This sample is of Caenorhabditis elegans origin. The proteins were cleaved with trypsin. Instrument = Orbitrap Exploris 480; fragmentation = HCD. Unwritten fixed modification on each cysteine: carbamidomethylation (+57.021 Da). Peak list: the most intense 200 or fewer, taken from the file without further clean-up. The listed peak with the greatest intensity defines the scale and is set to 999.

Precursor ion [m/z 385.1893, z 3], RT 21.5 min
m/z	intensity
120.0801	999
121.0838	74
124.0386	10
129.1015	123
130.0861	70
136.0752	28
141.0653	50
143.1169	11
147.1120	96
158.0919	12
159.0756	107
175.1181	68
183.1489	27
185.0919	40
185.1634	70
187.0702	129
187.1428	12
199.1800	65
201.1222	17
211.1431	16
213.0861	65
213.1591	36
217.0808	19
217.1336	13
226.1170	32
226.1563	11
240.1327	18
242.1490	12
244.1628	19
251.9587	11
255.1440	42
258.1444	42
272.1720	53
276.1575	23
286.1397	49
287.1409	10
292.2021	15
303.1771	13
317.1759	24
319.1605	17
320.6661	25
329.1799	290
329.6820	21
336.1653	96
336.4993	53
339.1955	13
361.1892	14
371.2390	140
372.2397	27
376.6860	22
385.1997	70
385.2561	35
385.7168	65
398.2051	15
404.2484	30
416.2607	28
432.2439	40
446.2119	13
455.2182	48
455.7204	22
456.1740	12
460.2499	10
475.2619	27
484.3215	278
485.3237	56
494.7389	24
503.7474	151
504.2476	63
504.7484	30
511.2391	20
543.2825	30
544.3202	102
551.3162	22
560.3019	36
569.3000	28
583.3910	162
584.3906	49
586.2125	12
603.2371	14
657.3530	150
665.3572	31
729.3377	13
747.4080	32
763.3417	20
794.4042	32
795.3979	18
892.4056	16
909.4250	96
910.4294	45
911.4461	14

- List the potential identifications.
  #1 FPDENFKEK | near certain

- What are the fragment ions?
  147.1120: y1
276.1575: y2
404.2484: y3
551.3162: y4
665.3572: y5
794.4042: y6
909.4250: y7
455.2182: y7 2+
503.7474: y8 2+
336.1653: y8 3+
603.2371: b5
129.1015: y1-H2O
130.0861: y1-NH3
258.1444: y2-H2O
892.4056: y7-NH3
446.2119: y7-H2O 2+
494.7389: y8-H2O 2+
586.2125: b5-NH3
217.1336: a2
456.1740: int PDEN
120.0801: immonium F
121.0838: immonium F M+1
336.4993: y8 3+ M+1
455.7204: y7 2+ M+1
504.2476: y8 2+ M+1
504.7484: y8 2+ M+2
910.4294: y7 M+1